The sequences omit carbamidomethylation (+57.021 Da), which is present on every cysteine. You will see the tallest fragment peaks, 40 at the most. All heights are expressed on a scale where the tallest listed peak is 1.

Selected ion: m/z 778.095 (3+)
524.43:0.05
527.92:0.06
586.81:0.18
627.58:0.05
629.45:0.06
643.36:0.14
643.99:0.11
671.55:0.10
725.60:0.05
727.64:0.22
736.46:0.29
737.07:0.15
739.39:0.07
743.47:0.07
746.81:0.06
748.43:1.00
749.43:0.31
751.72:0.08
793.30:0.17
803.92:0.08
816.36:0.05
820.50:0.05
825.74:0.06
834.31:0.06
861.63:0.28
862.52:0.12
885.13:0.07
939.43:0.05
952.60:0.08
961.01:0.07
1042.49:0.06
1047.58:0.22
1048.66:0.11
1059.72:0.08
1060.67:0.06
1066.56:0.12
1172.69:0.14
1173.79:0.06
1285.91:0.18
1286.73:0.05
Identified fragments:
748.43,y6
749.43,y6 isotope
736.46,b13 2+
861.63,y7
1047.58,y8
727.64,b13-H2O 2+
1285.91,b12
586.81,b11 2+
793.30,b14 2+
643.36,b12 2+
1172.69,b11
862.52,y7 isotope
1048.66,y8 isotope
1059.72,b10
739.39,b7-NH3
1173.79,b11 isotope
1060.67,b10 isotope
1286.73,b12 isotope
524.43,y8 2+
Peptide candidates:
1) ILTLNSNM[Oxidation]VGLIWIPDTIFR	0.90
Modified residues: oxidation on M8 | Elemental formula: C108H174N26O29S | Backbone bonds with an ion: 5 of 19 | Residues whose order the peaks leave open: I1-G10, P15-R20

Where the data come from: The study covers Mus musculus and Rattus norvegicus. The sample: material: brain membrane fraction; treatment: affinity purification with anti-GBRA1; method: Orbitrap Elite, CID top10. Digestion protease: trypsin. Acquired with CID fragmentation. MS2 resolution: low (0.5 m/z tolerance).